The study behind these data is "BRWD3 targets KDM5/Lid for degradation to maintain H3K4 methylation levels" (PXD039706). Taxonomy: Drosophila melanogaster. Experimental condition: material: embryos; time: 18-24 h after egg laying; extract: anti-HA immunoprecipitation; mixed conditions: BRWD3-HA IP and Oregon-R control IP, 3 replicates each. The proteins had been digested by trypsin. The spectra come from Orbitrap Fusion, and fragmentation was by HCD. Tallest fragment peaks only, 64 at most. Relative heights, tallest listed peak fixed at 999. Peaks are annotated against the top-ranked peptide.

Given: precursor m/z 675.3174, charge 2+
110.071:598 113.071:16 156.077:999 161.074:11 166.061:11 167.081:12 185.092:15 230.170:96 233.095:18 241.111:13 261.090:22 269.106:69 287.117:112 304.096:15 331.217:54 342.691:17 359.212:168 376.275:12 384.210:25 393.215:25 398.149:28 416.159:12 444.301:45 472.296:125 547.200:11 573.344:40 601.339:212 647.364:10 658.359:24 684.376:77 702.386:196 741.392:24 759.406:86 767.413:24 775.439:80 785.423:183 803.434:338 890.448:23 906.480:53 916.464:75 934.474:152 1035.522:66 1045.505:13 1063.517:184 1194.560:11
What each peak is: y1 +H at 156.077, y2 +M at 287.117, y3 +E at 416.159, y4 +M at 547.200, b1 +[TMT6plex]-E at 359.212, b2 +I at 472.296, b3 +E at 601.339, b4 +T at 702.386, b5 +T at 803.434, b6 +M at 934.474, b7 +E at 1063.517, b8 +M at 1194.560, y2-H2O at 269.106, y3-H2O at 398.149, b4-H2O at 684.376, b5-H2O at 785.423, b6-H2O at 916.464, b7-H2O at 1045.505, a1 at 331.217, a2 at 444.301, a3 at 573.344, a5 at 775.439, a6 at 906.480, a7 at 1035.522, int(TM) at 233.095, int(ME) at 261.090, H immonium at 110.071, intact tag at 230.170
Putative IDs:
* [TMT6plex]-EIETTMEMH (prob. 99%)
PTMs: a TMT 6/10/11-plex tag on the N-terminus | Formula: C53[13C]4H93N12[15N]O20S2 | Bonds covered: 8 of 8 | Peptide ends: one end was not made by the enzyme | Stretches of unproven order: none